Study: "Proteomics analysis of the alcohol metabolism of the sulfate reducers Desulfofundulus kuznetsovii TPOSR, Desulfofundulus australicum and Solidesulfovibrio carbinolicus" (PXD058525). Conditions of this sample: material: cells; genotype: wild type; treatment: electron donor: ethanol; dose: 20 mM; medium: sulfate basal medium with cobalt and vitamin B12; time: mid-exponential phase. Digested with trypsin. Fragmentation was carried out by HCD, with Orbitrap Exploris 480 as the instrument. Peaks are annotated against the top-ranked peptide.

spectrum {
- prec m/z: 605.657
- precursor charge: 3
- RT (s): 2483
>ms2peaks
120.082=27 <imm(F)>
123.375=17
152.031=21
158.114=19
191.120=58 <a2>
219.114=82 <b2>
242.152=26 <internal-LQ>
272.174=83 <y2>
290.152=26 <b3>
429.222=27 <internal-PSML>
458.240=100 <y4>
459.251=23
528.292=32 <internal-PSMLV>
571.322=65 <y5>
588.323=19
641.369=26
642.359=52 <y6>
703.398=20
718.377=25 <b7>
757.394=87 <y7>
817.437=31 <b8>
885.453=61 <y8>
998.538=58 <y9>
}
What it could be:
  AFAPSMLVLQDALGEPR (near certain, 99%)
Modifications: none; Molecular formula: C81H131N21O24S; Calculated monoisotopic mass: 1813.9397 Da; Matched intensity: 85%; Backbone bonds with an ion: 10 of 16; Order taken from the database: A1-F2, P4-L7, G14-E15, P16-R17